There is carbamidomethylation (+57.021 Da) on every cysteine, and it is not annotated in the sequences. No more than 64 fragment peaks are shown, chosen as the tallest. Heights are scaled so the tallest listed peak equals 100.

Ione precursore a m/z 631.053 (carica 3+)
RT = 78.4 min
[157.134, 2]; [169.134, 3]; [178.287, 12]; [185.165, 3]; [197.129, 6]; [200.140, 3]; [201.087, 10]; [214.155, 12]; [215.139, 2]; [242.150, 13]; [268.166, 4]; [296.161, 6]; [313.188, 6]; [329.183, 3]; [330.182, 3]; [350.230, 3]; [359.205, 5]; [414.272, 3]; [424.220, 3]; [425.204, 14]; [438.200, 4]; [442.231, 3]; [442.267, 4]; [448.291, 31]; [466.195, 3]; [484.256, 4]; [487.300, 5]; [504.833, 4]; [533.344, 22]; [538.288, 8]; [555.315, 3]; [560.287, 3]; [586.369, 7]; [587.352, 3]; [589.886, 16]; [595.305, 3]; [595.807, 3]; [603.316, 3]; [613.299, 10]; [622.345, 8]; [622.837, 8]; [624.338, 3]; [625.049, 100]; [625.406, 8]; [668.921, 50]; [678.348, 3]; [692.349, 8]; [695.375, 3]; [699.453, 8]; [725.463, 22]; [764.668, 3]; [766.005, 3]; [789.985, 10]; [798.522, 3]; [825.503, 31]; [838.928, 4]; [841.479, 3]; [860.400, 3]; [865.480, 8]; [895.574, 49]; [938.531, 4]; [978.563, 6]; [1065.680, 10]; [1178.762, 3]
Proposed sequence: QLAEISALGLPVIVKPSR 0.99
Modifications: none; Theoretical neutral mass: 1890.1302 Da; Share of listed intensity explained: 81%; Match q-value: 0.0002; Protein: D-alanine--D-alanine ligase B (ddlB, Q8X9Y6); Residues: 130-147; Taxon: Escherichia coli; Order not fixed by the main ion series: Q1-L2, P16-R18
Fragment assignments:
[157.134, 2] "none"; [169.134, 3] "internal PV-CO"; [178.287, 12] "none"; [185.165, 3] "none"; [197.129, 6] "internal PV"; [200.140, 3] "none"; [201.087, 10] "internal AE"; [214.155, 12] "a2"; [215.139, 2] "none"; [242.150, 13] "b2"; [268.166, 4] "internal GLP"; [296.161, 6] "b3-NH3"; [313.188, 6] "b3"; [329.183, 3] "internal SALG"; [330.182, 3] "none"; [350.230, 3] "y6++"; [359.205, 5] "y3"; [414.272, 3] "none"; [424.220, 3] "b4-H2O"; [425.204, 14] "b4-NH3"; [438.200, 4] "none"; [442.231, 3] "b4"; [442.267, 4] "none"; [448.291, 31] "y8++"; [466.195, 3] "none"; [484.256, 4] "none"; [487.300, 5] "y4"; [504.833, 4] "y9++"; [533.344, 22] "y10++"; [538.288, 8] "b5-NH3"; [555.315, 3] "b5"; [560.287, 3] "none"; [586.369, 7] "y5"; [587.352, 3] "none"; [589.886, 16] "y11++"; [595.305, 3] "none"; [595.807, 3] "none"; [603.316, 3] "none"; [613.299, 10] "none"; [622.345, 8] "none"; [622.837, 8] "none"; [624.338, 3] "b6-H2O"; [625.049, 100] "parent-H2O+++"; [625.406, 8] "y12++"; [668.921, 50] "y13++"; [678.348, 3] "none"; [692.349, 8] "none"; [695.375, 3] "b7-H2O"; [699.453, 8] "y6"; [725.463, 22] "y14++"; [764.668, 3] "none"; [766.005, 3] "none"; [789.985, 10] "y15++"; [798.522, 3] "y7"; [825.503, 31] "y16++"; [838.928, 4] "none"; [841.479, 3] "none"; [860.400, 3] "none"; [865.480, 8] "b9-H2O"; [895.574, 49] "y8"; [938.531, 4] "none"; [978.563, 6] "b10-H2O"; [1065.680, 10] "y10"; [1178.762, 3] "y11"

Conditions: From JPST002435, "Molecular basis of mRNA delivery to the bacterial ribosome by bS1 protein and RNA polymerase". In terms of species, the sample is from Escherichia coli. Sample conditions: fraction: peptide SEC fraction 9. Proteolytic enzyme: trypsin. The spectra come from Orbitrap Fusion Lumos, and fragmentation was by HCD.